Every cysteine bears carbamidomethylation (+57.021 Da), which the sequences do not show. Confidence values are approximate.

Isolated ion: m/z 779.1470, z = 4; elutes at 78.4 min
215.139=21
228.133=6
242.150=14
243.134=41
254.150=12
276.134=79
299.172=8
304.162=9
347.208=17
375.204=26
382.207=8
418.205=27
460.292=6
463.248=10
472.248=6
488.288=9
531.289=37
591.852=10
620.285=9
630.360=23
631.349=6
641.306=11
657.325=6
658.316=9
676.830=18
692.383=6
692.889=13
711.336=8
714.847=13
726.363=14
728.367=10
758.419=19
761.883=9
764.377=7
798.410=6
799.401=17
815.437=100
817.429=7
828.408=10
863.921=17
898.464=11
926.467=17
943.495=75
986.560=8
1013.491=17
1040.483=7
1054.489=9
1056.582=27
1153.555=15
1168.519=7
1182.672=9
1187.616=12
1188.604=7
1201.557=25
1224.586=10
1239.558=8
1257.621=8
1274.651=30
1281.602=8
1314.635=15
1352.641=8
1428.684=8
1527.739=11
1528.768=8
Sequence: GFAVIEYDHPVEAVQAISMLQGQVLNER (99%)
Mods: none; Cleavages seen: 18 of 27; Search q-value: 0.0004; Protein's organism: Psylliodes chrysocephalus; Residues whose order the peaks leave open: F2-A3, E6-A13, E27-R28
Labelled peaks:
215.139=21 IE-CO internal
228.133=6 VQ internal
242.150=14 LQ internal
243.134=41 IE internal
254.150=12 unassigned
276.134=79 b3+
299.172=8 AVQ internal
304.162=9 y2+
347.208=17 a4+
375.204=26 b4+
382.207=8 unassigned
418.205=27 y3+
460.292=6 a5+
463.248=10 y8-H2O++
472.248=6 y8++
488.288=9 b5+
531.289=37 y4+
591.852=10 unassigned
620.285=9 unassigned
630.360=23 y5+
631.349=6 unassigned
641.306=11 unassigned
657.325=6 unassigned
658.316=9 unassigned
676.830=18 unassigned
692.383=6 unassigned
692.889=13 unassigned
711.336=8 unassigned
714.847=13 b13++
726.363=14 unassigned
728.367=10 unassigned
758.419=19 y6+
761.883=9 unassigned
764.377=7 b14++
798.410=6 y7-NH3+
799.401=17 unassigned
815.437=100 y7+
817.429=7 unassigned
828.408=10 b15++
863.921=17 b16++
898.464=11 unassigned
926.467=17 y8-NH3+
943.495=75 y8+
986.560=8 unassigned
1013.491=17 unassigned
1040.483=7 unassigned
1054.489=9 unassigned
1056.582=27 y9+
1153.555=15 unassigned
1168.519=7 unassigned
1182.672=9 unassigned
1187.616=12 y10+
1188.604=7 unassigned
1201.557=25 unassigned
1224.586=10 unassigned
1239.558=8 unassigned
1257.621=8 y11-NH3+
1274.651=30 y11+
1281.602=8 unassigned
1314.635=15 unassigned
1352.641=8 unassigned
1428.684=8 b13+
1527.739=11 b14+
1528.768=8 y27++

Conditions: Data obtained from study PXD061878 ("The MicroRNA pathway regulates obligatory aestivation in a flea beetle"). Species of origin: Psylliodes chrysocephalus. The sample: material: whole body, adult females (pool of 4). Digestion protease: trypsin. Acquired on Q Exactive with HCD.